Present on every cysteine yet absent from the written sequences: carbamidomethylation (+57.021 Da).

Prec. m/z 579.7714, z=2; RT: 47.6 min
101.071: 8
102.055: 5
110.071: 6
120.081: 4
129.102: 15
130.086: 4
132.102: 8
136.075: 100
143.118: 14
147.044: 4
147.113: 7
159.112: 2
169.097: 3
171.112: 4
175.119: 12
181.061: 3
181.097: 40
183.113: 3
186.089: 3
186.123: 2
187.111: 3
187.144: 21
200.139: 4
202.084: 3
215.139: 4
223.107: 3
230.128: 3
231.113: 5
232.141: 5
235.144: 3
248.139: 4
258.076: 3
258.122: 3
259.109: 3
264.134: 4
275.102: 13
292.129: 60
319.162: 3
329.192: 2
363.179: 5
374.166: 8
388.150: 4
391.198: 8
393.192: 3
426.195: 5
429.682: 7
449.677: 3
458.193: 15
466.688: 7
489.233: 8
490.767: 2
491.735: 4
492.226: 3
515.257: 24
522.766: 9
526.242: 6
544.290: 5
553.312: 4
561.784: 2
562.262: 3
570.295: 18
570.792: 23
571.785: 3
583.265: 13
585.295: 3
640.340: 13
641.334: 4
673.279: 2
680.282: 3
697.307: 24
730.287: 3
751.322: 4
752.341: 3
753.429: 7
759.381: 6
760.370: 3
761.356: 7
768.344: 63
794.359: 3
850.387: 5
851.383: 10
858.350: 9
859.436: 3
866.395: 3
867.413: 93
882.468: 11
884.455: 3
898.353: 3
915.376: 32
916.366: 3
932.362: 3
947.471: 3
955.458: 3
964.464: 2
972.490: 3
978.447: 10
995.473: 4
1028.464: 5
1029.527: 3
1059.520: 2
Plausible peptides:
* YQVANGYMGR | 0.99
PTMs: none | Calculated monoisotopic mass: 1157.5288 Da | Mass error: -0.5 ppm | Intensity explained: 49% | Bonds covered: 9 of 9 | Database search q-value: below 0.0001 | Precursor neutral mass: 1157.528 Da | Order not shown by the fragments: none
Marked peaks:
175.119 y1
232.141 y2
363.179 y3
526.242 y4
583.265 y5
697.307 y6
768.344 y7
867.413 y8
995.473 y9
292.129 b2
391.198 b3
680.282 y6-NH3
751.322 y7-NH3
850.387 y8-NH3
978.447 y9-NH3
275.102 b2-NH3
374.166 b3-NH3
264.134 a2
143.118 int(VA-CO)
171.112 int(VA)
186.089 int(AN)
101.071 immonium Q
136.075 immonium Y

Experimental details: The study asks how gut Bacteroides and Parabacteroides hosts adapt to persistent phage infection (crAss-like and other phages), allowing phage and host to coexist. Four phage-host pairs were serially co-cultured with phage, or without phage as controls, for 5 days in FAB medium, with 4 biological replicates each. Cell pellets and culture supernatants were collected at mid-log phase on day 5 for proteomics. The sample was digested using trypsin. Recorded with HCD fragmentation (instrument: Orbitrap Exploris 480).